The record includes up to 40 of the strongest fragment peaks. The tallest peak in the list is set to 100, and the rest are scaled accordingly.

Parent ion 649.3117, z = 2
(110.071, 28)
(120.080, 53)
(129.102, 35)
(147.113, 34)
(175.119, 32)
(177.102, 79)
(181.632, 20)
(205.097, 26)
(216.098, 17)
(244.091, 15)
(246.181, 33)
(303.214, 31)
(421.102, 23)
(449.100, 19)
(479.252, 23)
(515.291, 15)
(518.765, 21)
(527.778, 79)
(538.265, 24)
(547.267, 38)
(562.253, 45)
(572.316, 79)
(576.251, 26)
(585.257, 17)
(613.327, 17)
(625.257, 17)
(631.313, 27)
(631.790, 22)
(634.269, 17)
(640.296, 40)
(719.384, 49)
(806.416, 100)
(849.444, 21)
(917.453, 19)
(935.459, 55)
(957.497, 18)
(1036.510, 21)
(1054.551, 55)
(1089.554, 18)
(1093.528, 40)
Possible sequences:
- GFGTESFGPDRK (very strong)
Modified residues: none
Intensity explained: 52%
Bonds covered: 9 of 11
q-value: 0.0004
Neutral mass: 1296.609 Da
Order not shown by the fragments: G1-F2, P9-D10
Interpreted peaks:
806.416	y7
572.316	y5
177.102	a2
935.459	y8
120.080	imm(F)
719.384	y6
1093.528	y10
547.267	y10^2
129.102	y1-18
147.113	y1
303.214	y2
205.097	b2
538.265	y10-18^2
1036.510	y9
917.453	y8-18
515.291	y4

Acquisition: Organism: Arabidopsis thaliana. Sample details: genotype: DCS3 overexpression (HA tag); treatment: immunoprecipitation bait DCS3 (HA tag). Digestion protease: trypsin. These are HCD spectra acquired on Orbitrap Fusion.